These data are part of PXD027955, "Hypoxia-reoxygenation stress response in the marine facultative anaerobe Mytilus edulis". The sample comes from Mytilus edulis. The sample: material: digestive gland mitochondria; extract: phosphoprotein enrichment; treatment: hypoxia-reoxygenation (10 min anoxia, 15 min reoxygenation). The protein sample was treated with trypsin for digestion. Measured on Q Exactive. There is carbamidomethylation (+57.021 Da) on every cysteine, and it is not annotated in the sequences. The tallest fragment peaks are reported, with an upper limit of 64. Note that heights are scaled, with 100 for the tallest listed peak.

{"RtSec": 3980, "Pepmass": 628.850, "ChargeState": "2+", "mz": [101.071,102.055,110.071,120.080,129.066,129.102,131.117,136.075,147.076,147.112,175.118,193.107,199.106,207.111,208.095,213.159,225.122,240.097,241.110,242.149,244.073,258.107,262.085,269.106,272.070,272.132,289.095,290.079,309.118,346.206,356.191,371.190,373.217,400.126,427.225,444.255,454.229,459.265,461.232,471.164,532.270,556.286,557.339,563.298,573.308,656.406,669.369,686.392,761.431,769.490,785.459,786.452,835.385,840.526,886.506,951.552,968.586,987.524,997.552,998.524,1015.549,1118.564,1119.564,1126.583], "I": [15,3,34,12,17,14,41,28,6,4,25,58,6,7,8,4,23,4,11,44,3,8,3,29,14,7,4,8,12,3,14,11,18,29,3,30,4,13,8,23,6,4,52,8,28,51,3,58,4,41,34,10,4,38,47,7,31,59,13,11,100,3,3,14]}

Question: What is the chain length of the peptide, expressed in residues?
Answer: Residues: 11.

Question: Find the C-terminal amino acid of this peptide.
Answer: It is arginine (R).

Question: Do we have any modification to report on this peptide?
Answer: No, there is none to report.

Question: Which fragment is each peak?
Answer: {"175.118": "y1", "459.265": "y4", "573.308": "y5", "686.392": "y6", "785.459": "y7", "886.506": "y8", "1015.549": "y9", "242.149": "b2", "371.190": "b3", "272.132": "y2-NH3", "556.286": "y5-NH3", "669.369": "y6-NH3", "998.524": "y9-NH3", "1126.583": "y10-NH3", "563.298": "y10-H2O++", "225.122": "b2-NH3", "454.229": "b4-H2O", "101.071": "immonium Q", "102.055": "immonium E"}

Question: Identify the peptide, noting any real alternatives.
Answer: {"LQETVLNGINR": "confident, 99%"}
Likely interfering peptide: ECQALVLAPTR, charge 2, m/z 629.33; its peaks: b2 290.079, y3 373.217, y4 444.255, y5 557.339, y6 656.406, y7 769.490, y8 840.526, y9 968.586